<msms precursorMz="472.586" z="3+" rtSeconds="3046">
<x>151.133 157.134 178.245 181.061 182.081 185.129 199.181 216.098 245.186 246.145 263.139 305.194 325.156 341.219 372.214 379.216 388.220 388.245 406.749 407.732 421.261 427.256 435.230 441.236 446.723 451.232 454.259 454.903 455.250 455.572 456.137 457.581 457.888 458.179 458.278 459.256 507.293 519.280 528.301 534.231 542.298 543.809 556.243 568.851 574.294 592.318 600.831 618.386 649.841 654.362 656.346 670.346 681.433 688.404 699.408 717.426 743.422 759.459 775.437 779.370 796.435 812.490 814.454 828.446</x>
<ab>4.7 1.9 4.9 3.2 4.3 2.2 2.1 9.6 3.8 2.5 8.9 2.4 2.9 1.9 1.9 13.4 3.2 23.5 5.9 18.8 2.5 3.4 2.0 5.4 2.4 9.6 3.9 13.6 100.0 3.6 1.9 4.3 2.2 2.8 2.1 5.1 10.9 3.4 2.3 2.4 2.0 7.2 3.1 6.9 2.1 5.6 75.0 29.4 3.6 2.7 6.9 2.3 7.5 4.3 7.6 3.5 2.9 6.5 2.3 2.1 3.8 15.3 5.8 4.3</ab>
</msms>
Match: SQNYRLFFKNV, probability 99%
Calculated mass: 1414.7357 Da
Intensity explained: 24%
Backbone bonds with an ion: 6 of 10
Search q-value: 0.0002
Organism: Homo sapiens
Observed mass: 1414.736 Da
Residues the ladder does not order: S1-Q2, Y4-R5, F8-N10
Fragment matches:
507.293	y4
654.362	y5 +F
543.809	y8^2 +YRL
600.831	y9^2 +N
216.098	b2 +SQ
325.156	b5^2 +NYR
649.841	b10^2
592.318	y9-NH3^2
656.346	y10-NH3^2
446.723	b7-NH3^2

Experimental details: Sample from Homo sapiens. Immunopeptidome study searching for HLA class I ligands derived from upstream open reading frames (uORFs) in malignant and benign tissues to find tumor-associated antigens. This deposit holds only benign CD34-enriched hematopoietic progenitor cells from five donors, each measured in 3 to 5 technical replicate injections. The workflow contained no protease digestion step. The spectra were recorded with CID fragmentation.